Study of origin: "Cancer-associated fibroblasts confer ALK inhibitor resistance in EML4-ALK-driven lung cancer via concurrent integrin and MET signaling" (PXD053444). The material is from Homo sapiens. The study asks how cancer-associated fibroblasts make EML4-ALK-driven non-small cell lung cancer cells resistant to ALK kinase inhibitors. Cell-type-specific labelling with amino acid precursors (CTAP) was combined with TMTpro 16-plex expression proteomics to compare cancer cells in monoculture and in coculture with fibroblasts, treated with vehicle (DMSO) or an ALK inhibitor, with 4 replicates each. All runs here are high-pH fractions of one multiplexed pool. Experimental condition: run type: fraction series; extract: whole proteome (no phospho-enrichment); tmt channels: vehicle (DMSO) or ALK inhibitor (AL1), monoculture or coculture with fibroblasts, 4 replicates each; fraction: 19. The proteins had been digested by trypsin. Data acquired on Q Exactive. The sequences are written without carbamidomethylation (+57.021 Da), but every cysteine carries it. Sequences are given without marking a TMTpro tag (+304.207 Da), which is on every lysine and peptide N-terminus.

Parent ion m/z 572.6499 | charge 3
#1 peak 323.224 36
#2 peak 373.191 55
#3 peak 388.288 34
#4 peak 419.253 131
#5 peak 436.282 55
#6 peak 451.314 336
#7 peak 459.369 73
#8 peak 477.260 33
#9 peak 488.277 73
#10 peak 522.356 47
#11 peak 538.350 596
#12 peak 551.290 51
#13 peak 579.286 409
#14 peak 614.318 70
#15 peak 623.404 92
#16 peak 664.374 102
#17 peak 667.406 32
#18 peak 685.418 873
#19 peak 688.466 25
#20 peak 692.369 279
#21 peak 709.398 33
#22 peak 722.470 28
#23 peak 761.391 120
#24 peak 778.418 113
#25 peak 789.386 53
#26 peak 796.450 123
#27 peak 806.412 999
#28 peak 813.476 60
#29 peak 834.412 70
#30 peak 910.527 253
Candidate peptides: {"NCLNPQFSK": "near certain"}
Formula: C63[13C]14H124N16[15N]4O21S
Calculated monoisotopic mass: 1714.9322 Da
Precursor mass error: -2.5 ppm
Explained intensity: 84%
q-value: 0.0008
From protein: Copine-3 (CPNE3, O75131)
Species: Homo sapiens
Neutral mass: 1714.928 Da
What each peak is:
419.253,b1
451.314,y1
538.350,y2
551.290,a2
579.286,b2
664.374,a3
667.406,y3-H2O
685.418,y3
692.369,b3
778.418,a4
789.386,b4-NH3
796.450,y4-NH3
806.412,b4
813.476,y4
910.527,y5